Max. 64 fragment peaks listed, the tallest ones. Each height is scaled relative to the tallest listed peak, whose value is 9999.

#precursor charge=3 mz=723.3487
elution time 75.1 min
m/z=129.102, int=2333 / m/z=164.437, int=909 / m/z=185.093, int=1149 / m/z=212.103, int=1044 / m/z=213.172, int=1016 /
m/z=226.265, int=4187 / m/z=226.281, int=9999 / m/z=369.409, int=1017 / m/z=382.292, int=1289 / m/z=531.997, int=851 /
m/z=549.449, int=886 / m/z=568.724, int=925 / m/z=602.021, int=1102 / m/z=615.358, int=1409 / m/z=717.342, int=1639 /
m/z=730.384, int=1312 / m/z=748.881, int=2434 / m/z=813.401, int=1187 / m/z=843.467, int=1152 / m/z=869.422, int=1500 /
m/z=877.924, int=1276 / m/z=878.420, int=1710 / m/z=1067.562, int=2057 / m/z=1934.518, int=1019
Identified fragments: [(615.358, "y6+"), (730.384, "y7+"), (843.467, "y8+"), (1067.562, "y10+"), (748.881, "y14++"), (813.401, "y15++"), (877.924, "y16++"), (869.422, "y16-NH3++"), (717.342, "precursor-H2O+++"), (878.420, "y16++ 13C")]
Interpretation: QEGVEESGWVSHLDGVQGVR
How sure: 90%
PTMs: none; Molecular formula: C92H142N28O33; Theoretical neutral mass: 2167.0294 Da; Intensity explained: 36%; Bond coverage: 7 of 19; Protein: Uncharacterized protein (CHLRE_11g467693v5, A0A2K3D7Q3); Position in protein: 506-525; Organism: Chlamydomonas reinhardtii

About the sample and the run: Organisms in this study: Synechocystis sp. PCC 6803 and Chlamydomonas reinhardtii. Experimental condition: extract: co-immunoprecipitation eluate, in-gel trypsin digest. Digestion protease: trypsin. Fragmentation mode: HCD.